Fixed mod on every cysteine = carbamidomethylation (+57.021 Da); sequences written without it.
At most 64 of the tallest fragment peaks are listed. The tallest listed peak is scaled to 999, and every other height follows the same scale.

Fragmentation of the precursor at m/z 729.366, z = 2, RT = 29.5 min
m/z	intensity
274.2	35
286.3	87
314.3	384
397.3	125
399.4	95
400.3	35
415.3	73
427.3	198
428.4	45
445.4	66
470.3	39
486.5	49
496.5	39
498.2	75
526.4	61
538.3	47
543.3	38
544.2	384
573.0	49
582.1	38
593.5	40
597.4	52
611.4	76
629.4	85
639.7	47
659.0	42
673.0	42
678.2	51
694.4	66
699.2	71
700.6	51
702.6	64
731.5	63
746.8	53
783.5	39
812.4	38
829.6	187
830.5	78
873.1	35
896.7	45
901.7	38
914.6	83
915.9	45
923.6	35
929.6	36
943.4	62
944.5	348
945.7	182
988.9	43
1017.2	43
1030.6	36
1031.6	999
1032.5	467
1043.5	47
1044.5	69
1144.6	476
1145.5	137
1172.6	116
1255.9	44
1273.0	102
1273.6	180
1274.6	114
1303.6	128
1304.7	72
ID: LAEISDVWEEMK(+8.01)
Estimated confidence: confident
Modified residues: a heavy SILAC label on K12; Molecular formula: C58[13C]6H100N12[15N]2O22S; Matched intensity: 76%; Bonds covered: 10 of 11; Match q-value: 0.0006; Protein's organism: Mus musculus; Neutral mass: 1456.717 Da
Matched peaks:
- y(2) or a(3), 286.3
- b(3), 314.3
- y(3)-H2O, 397.3
- a(4), 399.4
- b(4), 427.3
- b(4) isotope, 428.4
- a(5), 486.5
- b(5)-H2O, 496.5
- y(4)-H2O, 526.4
- y(4), 544.2
- y(9)++, 573.0
- b(6)-H2O, 611.4
- b(6), 629.4
- y(11)++, 673.0
- y(6)-NH3, 812.4
- y(6), 829.6
- y(6) isotope, 830.5
- b(8), 914.6
- y(7), 944.5
- y(7) isotope, 945.7
- y(8), 1031.6
- y(8) isotope, 1032.5
- b(9), 1043.5
- y(9), 1144.6
- y(9) isotope, 1145.5
- b(10), 1172.6
- y(10), 1273.6
- y(10) isotope, 1274.6
- b(11), 1303.6
- b(11) isotope, 1304.7

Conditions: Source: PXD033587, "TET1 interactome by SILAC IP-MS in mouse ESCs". Source organism: Mus musculus. The study asks whether TET1 has catalytic activity-independent functions at bivalent genes in mouse embryonic stem cells by mapping its protein interactome. FLAG-tagged TET1 immunoprecipitates were compared with empty-vector immunoprecipitates by SILAC, in two label-swapped biological replicates. The enzyme used for digestion was trypsin. Recorded with CID fragmentation (instrument: LTQ Orbitrap Velos). Fragments were measured at unit resolution, so match them within 0.5 m/z.